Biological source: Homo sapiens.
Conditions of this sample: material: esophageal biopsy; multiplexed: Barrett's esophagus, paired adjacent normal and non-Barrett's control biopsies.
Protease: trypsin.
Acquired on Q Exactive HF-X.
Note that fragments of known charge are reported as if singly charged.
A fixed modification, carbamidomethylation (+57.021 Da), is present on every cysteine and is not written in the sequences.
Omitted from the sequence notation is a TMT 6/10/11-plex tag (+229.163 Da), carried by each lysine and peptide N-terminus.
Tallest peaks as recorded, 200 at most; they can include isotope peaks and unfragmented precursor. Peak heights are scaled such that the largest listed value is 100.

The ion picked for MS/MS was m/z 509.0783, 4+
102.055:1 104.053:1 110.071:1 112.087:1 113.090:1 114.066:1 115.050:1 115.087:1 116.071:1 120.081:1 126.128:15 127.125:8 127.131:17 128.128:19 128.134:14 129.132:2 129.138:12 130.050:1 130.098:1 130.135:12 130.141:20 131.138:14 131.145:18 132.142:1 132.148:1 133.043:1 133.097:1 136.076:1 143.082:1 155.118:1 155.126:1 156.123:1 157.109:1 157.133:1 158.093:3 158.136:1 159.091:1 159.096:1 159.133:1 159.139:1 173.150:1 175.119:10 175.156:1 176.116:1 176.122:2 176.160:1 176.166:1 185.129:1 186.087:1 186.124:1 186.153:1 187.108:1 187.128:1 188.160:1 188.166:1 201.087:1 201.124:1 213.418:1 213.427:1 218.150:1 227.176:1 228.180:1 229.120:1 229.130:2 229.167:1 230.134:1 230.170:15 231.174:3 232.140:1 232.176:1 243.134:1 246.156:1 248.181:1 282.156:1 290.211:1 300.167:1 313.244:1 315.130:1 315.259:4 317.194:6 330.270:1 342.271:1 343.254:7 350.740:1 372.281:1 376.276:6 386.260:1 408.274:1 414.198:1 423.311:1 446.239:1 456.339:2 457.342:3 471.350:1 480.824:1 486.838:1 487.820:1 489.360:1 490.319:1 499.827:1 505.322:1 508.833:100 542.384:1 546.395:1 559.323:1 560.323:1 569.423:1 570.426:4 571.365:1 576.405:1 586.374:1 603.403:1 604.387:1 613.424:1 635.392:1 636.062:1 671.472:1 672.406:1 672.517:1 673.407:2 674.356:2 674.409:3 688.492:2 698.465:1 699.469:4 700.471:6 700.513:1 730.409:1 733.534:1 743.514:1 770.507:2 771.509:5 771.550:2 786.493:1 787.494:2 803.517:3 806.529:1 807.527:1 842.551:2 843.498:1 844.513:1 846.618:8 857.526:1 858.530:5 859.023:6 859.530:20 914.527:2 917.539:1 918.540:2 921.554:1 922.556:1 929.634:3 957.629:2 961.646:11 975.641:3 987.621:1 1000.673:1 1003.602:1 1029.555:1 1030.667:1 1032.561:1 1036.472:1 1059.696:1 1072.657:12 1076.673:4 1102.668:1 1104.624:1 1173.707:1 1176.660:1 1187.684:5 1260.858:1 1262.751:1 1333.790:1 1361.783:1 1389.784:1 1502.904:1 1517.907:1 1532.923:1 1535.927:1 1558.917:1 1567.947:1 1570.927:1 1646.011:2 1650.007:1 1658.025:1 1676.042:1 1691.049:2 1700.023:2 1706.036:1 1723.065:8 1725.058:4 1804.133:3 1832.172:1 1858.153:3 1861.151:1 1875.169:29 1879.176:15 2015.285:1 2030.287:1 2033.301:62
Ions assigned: {"376.276": "y1", "733.534": "y2", "846.618": "y3", "961.646": "y4", "1076.673": "y5", "1262.751": "y6", "1333.790": "y7", "1691.049": "y8", "343.254": "b1", "700.513": "b2", "771.550": "b3", "957.629": "b4", "1072.657": "b5", "1187.684": "b6", "1658.025": "b8", "315.259": "a1", "672.517": "a2", "929.634": "a4", "2033.301": "precursor", "159.091": "imm W", "230.170": "intact tag", "126.128": "reporter ion", "127.125": "reporter ion", "127.131": "reporter ion", "128.128": "reporter ion", "128.134": "reporter ion", "129.132": "reporter ion", "129.138": "reporter ion", "130.135": "reporter ion", "130.141": "reporter ion", "131.138": "reporter ion", "131.145": "reporter ion", "132.142": "reporter ion isotope", "132.148": "reporter ion isotope", "231.174": "intact tag isotope", "232.176": "intact tag 2nd isotope"}
Proposed sequence: LKAWN[+0.9840]DIKK
Reliability: almost certain
Chemical formula: C84[13C]16H165N17[15N]4O22
Theoretical neutral mass: 2032.2856 Da
Share of listed intensity explained: 48%